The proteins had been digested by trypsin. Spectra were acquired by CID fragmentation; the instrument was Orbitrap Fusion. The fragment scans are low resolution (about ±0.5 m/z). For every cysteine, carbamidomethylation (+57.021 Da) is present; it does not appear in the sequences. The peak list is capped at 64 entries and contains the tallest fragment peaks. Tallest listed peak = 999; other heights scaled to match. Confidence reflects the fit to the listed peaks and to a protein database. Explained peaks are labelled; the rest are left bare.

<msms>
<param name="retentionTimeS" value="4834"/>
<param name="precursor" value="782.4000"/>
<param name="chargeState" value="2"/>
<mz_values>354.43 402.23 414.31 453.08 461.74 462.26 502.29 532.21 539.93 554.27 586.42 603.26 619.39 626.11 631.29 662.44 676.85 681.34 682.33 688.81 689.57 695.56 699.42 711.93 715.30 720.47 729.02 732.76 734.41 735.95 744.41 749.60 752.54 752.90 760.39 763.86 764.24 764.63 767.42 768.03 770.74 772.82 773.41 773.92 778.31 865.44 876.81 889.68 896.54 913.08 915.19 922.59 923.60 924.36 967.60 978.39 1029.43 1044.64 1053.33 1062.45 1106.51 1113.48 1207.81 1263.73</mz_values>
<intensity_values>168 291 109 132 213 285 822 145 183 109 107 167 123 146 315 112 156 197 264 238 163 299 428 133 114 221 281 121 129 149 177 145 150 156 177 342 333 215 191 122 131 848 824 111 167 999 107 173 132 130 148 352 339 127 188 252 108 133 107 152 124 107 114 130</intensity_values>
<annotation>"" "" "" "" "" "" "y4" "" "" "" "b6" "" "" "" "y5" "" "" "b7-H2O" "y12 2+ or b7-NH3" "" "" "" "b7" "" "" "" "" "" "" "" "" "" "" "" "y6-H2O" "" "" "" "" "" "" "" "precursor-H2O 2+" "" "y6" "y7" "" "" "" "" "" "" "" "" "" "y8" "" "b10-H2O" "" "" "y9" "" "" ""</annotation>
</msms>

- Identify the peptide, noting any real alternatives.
  - TVGVTQISFEPETR	very strong

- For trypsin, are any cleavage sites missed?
  No, none.

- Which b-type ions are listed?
  b6 and b7.

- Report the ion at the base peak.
  The peak at m/z 865.44 belongs to y7, i.e. the last 7 residues (SFEPETR), charge 1+.

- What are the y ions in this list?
  y4, y5, y6, y7, y8 and y9.